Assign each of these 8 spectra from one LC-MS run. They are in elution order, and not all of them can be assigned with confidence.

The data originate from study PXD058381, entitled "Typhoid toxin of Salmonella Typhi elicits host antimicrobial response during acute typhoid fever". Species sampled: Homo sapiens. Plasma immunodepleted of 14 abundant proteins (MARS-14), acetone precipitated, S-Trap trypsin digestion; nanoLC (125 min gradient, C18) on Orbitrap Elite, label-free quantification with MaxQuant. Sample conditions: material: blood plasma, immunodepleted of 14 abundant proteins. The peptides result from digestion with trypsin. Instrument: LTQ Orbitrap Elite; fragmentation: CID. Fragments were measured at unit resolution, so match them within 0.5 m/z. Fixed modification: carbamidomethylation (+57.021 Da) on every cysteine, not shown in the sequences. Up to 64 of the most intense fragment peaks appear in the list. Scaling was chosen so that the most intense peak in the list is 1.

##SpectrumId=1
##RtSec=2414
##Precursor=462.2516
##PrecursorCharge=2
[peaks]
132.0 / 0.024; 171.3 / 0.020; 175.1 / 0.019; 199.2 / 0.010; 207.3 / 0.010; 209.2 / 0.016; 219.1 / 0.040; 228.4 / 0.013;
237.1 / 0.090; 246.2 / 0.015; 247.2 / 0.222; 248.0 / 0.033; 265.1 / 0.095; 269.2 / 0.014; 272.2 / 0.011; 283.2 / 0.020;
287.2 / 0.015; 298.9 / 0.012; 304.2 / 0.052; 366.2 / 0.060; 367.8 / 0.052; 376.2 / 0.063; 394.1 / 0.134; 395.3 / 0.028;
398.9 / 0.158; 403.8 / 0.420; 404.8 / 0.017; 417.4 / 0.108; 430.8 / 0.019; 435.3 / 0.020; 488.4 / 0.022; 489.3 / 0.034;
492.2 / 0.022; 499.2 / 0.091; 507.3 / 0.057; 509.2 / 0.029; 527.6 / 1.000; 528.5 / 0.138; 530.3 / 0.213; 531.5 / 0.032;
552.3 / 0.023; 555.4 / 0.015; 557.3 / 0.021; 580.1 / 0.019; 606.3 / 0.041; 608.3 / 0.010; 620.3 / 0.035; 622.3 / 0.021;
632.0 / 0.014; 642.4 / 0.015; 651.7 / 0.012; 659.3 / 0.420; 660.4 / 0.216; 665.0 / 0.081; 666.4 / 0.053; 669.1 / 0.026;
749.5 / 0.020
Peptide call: [+27.9949]-VHELIER
Estimated confidence: probable
Competing matches: -
Elemental formula: C40H66N12O13; Mass error: +1.5 ppm; Bonds covered: 5 of 6; Source protein: Apolipoprotein B-100 (APOB, P04114); Residues: 2341-2347; Organism: Homo sapiens
Fragment matches:
a2: 237.1
b2-H2O: 247.2
b2: 265.1
y2: 304.2
a3: 366.2
b3-H2O: 376.2
b3: 394.1
b3 iso1: 395.3
y6++: 398.9
y3: 417.4
b4-H2O: 489.3
b4: 507.3
y4: 530.3
y4 iso1: 531.5
b5: 620.3
y5: 659.3
y5 iso1: 660.4

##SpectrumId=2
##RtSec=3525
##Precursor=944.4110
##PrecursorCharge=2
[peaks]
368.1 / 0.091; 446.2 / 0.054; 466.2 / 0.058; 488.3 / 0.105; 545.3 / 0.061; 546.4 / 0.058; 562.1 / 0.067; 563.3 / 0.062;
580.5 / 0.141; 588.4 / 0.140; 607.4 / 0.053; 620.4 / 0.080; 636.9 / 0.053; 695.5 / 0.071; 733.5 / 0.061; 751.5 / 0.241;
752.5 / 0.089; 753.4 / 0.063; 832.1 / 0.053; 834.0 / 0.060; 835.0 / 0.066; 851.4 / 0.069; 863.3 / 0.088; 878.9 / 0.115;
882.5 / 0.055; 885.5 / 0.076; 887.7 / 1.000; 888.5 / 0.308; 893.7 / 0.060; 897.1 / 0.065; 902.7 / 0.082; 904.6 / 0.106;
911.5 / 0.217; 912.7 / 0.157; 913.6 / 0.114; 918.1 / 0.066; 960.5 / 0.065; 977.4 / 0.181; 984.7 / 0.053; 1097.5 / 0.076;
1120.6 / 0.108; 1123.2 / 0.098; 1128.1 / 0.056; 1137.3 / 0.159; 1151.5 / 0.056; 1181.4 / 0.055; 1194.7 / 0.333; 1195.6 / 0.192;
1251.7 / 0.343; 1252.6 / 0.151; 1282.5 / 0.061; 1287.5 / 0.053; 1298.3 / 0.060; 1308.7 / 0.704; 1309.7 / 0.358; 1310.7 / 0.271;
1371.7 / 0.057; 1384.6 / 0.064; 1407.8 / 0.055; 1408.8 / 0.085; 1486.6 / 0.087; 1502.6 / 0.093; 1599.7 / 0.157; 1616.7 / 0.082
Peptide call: NPDGD[-18.0106]VGGPWCYTTNPR
Estimated confidence: possible
Competing matches: NPD[-18.0106]GDVGGPWCYTTNPR - possible
The site of the modification is ambiguous.
Source protein: Plasminogen (PLG, P00747); Residues: 533-549; Organism: Homo sapiens
Fragment matches (top candidate):
b6: 580.5
y5: 588.4
b7-NH3: 620.4
y12-H2O++: 695.5
y6-H2O: 733.5
y6: 751.5
y6 iso1: 752.5
y16++: 887.7
y7: 911.5
y7 iso1: 912.7
b10-NH3: 960.5
b10: 977.4
y8: 1097.5
y9: 1194.7
y9 iso1: 1195.6
y10: 1251.7
y10 iso1: 1252.6
b12-H2O: 1282.5
y11: 1308.7
y11 iso1: 1309.7
b13-NH3: 1384.6
y12: 1407.8
b14: 1502.6
b15-NH3: 1599.7
b15: 1616.7

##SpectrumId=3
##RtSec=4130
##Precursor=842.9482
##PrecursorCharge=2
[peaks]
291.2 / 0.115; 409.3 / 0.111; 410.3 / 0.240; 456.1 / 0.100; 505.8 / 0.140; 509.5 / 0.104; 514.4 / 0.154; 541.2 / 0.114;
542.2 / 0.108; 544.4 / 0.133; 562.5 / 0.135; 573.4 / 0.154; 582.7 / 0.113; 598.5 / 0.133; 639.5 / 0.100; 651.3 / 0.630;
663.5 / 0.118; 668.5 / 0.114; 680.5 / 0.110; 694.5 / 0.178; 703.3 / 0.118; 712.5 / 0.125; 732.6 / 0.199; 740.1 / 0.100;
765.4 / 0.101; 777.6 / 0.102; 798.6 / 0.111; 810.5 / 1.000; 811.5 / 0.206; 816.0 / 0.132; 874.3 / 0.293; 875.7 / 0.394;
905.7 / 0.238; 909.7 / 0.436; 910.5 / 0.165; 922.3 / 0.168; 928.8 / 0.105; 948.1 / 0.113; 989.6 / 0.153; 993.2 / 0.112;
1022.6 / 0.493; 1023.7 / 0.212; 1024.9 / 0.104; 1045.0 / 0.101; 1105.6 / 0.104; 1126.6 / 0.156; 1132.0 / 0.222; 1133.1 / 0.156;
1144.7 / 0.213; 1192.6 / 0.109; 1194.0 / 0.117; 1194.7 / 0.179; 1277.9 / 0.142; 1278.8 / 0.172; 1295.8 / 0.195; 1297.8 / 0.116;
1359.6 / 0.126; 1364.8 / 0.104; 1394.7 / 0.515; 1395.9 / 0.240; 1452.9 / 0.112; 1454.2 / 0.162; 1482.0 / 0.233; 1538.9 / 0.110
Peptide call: [+27.9949]-LQDRGPDVLTATVSGK
Estimated confidence: probable
Competing matches: -
Elemental formula: C71H121N21O26; Mass error: +1.6 ppm; Bonds covered: 12 of 15; Source protein: Inter-alpha-trypsin inhibitor heavy chain H4 (ITIH4, Q14624); Residues: 497-512; Organism: Homo sapiens
Fragment matches:
y3: 291.2
y6-H2O or y11++: 544.4
y6: 562.5
b5: 598.5
y13++: 651.3
y7: 663.5
b7: 810.5
b7 iso1: 811.5
y9: 875.7
b8: 909.7
b8 iso1: 910.5
b9: 1022.6
b9 iso1: 1023.7
b10-H2O: 1105.6
y12: 1144.7
b11: 1194.7
b12-NH3: 1278.8
b12: 1295.8
b13: 1394.7
b13 iso1: 1395.9
b14: 1482.0
b15: 1538.9

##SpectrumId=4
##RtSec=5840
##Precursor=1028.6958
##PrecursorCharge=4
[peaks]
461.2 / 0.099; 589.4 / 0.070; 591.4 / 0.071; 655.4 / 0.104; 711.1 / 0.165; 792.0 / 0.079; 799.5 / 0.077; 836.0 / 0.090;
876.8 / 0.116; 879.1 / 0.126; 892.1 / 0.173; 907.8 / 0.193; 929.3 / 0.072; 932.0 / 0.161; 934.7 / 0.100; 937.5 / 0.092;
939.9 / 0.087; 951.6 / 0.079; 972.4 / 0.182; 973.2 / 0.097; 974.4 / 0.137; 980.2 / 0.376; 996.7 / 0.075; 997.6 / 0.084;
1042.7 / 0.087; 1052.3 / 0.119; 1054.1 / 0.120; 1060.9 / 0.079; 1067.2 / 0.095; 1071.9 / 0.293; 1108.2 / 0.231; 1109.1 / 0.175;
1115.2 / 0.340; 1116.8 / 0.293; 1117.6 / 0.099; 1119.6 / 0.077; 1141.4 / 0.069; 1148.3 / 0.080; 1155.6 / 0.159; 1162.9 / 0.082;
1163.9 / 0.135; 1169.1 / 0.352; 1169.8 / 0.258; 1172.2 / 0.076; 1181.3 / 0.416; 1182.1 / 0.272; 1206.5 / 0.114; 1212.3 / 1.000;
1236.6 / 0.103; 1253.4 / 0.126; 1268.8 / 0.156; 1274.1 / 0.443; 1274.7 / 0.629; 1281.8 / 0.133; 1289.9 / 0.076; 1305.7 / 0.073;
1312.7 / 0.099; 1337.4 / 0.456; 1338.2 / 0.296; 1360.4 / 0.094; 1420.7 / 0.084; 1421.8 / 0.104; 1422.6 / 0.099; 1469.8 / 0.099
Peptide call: QYWEYQFQHQPSQEECEGSSLSAVFEHFAMM[+15.9949]QR isolated at M+1
Estimated confidence: probable
Competing matches: -
Elemental formula: C180H252N48O58S3; Bonds covered: 13 of 32; Source protein: Vitronectin (VTN, P04004); Residues: 278-310; Organism: Homo sapiens
Fragment matches:
b3-NH3: 461.2
b4-H2O: 589.4
y13++: 792.0
y6: 799.5
y15++: 879.1
y23+++: 892.1
y16++: 907.8
y24+++: 934.7
y17++: 972.4
y25+++: 980.2
y18++: 1052.3
y19++: 1116.8
y29+++ or b18-H2O++: 1169.1
y20-H2O++: 1172.2
y20++: 1181.3
y9: 1212.3
y31+++: 1274.1
b21-H2O++: 1312.7
y23++: 1337.4
b10-H2O: 1420.7
y12 or y25++: 1469.8

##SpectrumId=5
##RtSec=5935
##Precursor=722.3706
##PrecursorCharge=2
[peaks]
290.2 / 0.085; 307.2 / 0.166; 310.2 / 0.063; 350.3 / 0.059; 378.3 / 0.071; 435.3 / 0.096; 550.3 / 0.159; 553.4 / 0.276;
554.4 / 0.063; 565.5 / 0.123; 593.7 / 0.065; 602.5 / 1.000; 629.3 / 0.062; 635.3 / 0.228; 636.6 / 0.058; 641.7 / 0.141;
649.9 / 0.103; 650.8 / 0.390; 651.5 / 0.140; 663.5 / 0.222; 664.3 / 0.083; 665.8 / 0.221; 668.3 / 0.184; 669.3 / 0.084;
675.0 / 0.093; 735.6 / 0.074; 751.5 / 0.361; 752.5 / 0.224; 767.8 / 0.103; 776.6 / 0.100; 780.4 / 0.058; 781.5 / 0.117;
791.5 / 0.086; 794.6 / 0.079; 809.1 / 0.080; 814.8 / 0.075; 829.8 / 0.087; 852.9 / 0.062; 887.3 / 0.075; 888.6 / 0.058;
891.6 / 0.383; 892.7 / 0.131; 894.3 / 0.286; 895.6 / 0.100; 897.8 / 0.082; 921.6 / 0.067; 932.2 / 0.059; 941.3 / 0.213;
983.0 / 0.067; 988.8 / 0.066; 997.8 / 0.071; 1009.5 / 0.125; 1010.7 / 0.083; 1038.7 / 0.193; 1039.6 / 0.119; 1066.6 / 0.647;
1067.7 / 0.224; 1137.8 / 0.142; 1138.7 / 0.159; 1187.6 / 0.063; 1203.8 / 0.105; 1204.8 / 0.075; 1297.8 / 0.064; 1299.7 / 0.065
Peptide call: [+27.9949]-VLHGDLIDFVCK
Estimated confidence: probable
Competing matches: -
Elemental formula: C65H102N16O19S; Mass error: +2.7 ppm; Bonds covered: 10 of 11; Source protein: Coagulation factor XIII B chain (F13B, P05160); Residues: 476-487; Organism: Homo sapiens
Fragment matches:
y2-NH3: 290.2
y2: 307.2
a3: 350.3
b3: 378.3
b4: 435.3
b5: 550.3
y4: 553.4
y4 iso1: 554.4
y10++: 602.5
b6: 663.5
b6 iso1: 664.3
y5: 668.3
y5 iso1: 669.3
b7: 776.6
y6: 781.5
b8: 891.6
b8 iso1: 892.7
y8: 1009.5
y8 iso1: 1010.7
b9: 1038.7
b9 iso1: 1039.6
y9: 1066.6
y9 iso1: 1067.7
b10: 1137.8
y10: 1203.8
y10 iso1: 1204.8
b11: 1297.8
y11-NH3: 1299.7

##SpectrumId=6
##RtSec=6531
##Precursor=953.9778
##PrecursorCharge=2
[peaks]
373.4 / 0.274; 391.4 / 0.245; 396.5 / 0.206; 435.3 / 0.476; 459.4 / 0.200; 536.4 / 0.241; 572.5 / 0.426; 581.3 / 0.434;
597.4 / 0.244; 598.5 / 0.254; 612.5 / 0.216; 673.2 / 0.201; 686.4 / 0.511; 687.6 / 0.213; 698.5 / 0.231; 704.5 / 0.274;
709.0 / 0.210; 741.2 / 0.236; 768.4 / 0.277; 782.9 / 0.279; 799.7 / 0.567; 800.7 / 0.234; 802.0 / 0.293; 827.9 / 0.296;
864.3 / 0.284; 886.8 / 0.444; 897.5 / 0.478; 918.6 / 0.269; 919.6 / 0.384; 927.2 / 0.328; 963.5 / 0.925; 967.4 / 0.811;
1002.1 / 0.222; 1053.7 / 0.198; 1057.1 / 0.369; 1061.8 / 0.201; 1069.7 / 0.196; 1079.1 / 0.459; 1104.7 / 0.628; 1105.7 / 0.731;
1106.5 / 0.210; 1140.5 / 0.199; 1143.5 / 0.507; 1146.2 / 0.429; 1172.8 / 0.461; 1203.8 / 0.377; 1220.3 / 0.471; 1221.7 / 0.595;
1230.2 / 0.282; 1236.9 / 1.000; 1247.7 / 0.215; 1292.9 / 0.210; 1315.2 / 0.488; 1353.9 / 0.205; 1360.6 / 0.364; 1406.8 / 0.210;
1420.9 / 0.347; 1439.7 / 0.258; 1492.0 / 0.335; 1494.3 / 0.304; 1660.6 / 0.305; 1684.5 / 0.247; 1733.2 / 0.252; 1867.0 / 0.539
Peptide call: unknown

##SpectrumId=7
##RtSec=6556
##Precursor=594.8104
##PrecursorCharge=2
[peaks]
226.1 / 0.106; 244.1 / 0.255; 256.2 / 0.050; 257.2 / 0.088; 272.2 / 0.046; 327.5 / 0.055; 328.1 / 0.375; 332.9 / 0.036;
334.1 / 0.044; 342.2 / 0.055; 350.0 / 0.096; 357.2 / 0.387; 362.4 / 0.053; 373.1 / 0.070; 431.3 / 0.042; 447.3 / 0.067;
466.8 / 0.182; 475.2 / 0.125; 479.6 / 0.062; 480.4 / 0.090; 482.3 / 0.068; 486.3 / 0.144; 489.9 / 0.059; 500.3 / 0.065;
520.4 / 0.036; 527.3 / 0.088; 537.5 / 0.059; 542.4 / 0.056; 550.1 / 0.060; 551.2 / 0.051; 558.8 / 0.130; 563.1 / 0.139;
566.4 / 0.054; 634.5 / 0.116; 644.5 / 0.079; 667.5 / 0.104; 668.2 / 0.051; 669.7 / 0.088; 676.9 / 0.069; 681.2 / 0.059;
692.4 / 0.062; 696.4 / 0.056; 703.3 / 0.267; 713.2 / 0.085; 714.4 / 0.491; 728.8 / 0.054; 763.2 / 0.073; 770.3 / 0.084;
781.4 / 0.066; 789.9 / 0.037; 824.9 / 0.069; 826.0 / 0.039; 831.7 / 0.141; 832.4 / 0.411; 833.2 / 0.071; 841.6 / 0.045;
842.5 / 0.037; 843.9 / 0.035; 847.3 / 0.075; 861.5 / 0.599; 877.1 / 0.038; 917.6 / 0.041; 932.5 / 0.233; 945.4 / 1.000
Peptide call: [+27.9949]-EVAFDLEIPK
Estimated confidence: probable
Competing matches: -
Elemental formula: C55H85N11O18; Mass error: -1.0 ppm; Bonds covered: 6 of 9; Source protein: Inter-alpha-trypsin inhibitor heavy chain H1 (ITIH1, P19827); Residues: 84-93; Organism: Homo sapiens
Fragment matches:
y2-H2O: 226.1
y2: 244.1
b2: 257.2
b3: 328.1
y3: 357.2
y7++: 431.3
a4: 447.3
y8++: 466.8
b4: 475.2
y4: 486.3
y6-H2O: 696.4
b6: 703.3
y6: 714.4
b7: 832.4
b7 iso1: 833.2
y7: 861.5
y8: 932.5
b8: 945.4

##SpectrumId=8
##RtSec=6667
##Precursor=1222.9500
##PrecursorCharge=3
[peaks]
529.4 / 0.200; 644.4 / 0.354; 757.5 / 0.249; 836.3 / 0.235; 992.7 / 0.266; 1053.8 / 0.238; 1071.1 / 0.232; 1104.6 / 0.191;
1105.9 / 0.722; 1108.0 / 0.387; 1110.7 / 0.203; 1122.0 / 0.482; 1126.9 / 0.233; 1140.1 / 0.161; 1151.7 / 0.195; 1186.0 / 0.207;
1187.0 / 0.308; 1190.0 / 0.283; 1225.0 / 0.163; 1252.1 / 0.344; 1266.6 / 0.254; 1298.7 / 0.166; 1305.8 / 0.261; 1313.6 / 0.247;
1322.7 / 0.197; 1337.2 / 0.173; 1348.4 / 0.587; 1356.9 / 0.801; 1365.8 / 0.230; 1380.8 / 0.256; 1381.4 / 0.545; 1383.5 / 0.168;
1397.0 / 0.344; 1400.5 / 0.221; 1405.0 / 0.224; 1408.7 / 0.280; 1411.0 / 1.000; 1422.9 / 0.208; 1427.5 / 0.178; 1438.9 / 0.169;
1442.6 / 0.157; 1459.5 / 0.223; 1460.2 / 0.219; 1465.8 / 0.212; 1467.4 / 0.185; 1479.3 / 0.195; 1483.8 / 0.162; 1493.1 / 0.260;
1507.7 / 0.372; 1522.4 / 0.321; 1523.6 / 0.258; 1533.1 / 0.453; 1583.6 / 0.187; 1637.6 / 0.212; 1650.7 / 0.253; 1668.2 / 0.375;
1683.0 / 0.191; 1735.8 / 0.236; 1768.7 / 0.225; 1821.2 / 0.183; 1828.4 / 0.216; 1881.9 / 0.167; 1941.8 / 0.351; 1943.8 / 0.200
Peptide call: unknown